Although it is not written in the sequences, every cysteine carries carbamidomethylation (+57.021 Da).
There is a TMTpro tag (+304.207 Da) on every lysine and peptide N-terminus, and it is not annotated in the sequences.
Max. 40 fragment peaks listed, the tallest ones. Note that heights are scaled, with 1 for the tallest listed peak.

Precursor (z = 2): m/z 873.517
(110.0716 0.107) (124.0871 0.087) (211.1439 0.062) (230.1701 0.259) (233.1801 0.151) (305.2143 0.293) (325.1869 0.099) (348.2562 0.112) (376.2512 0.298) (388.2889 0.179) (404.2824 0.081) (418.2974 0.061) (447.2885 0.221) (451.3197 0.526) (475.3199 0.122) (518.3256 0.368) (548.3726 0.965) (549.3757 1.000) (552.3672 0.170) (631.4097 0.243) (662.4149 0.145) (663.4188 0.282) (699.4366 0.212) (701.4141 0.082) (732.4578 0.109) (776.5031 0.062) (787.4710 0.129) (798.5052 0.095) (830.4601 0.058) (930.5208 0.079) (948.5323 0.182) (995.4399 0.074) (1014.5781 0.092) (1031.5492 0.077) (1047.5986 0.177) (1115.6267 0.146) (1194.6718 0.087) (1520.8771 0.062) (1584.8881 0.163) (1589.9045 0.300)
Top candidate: AAAITSEVFTK (secure, 99%)
PTMs: only the fixed ones; Chemical formula: C67[13C]14H134N14[15N]4O23; Intensity explained: 43%; Bond coverage: 9 of 10; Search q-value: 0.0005; Protein match: FACT complex subunit (SUPT16H, A0A9F2QWY4); Order not fixed by the main ion series: S6-E7
Fragment ions: {"whole tag": 305.2143, "a1": 348.2562, "b1": 376.2512, "b2": 447.2885, "y1": 451.3197, "b3": 518.3256, "y2": 552.3672, "b4": 631.4097, "y3": 699.4366, "b5": 732.4578, "y4": 798.5052, "b7-H2O": 930.5208, "b7": 948.5323, "y6": 1014.5781, "b8": 1047.5986, "y7": 1115.6267, "b9": 1194.6718}

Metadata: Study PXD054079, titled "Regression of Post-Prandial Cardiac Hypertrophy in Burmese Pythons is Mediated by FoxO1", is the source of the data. In terms of species, the sample is from Python bivittatus. Proteins were proteolysed with trypsin. Spectrometer: Q Exactive HF-X. The software merged each recognised isotope cluster into one peak at charge 1.